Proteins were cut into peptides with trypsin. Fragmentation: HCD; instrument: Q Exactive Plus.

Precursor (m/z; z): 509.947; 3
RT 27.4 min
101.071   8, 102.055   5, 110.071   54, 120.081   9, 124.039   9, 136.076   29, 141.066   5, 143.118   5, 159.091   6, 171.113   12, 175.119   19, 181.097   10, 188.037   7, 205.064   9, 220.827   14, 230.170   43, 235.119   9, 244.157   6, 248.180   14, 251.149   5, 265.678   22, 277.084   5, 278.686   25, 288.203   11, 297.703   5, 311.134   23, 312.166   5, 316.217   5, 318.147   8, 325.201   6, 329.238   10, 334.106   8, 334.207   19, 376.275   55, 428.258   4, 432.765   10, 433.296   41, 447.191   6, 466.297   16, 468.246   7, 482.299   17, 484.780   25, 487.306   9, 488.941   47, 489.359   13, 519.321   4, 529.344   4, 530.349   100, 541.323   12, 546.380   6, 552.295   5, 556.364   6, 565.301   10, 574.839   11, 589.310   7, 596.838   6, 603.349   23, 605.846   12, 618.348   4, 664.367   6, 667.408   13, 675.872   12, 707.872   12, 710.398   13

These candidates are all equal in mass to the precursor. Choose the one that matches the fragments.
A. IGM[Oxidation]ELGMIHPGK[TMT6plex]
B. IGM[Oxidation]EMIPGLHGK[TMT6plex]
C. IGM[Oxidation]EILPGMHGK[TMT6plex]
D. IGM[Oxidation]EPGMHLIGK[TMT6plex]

Option A. b and y ions with a match: 13 for A, 8 for B, 9 for C and 9 for D.

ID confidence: 0.99
Explained peaks:
- 376.275: y1
- 433.296: y2
- 530.349: y3
- 265.678: y3(2+)
- 667.408: y4
- 334.207: y4(2+)
- 484.780: y7(2+)
- 541.323: y8(2+)
- 605.846: y9(2+)
- 707.872: y11(2+)
- 171.113: b2
- 318.147: b3
- 447.191: b4
- 596.838: y9-H2O(2+)
- 675.872: y11-CH4SO(2+)
- 143.118: a2
- 205.064: int GM[Oxidation]
- 235.119: int HP
- 251.149: int IH
- 277.084: int M[Oxidation]E
- 334.106: int GM[Oxidation]E
- 102.055: imm E
- 110.071: imm H
- 230.170: intact tag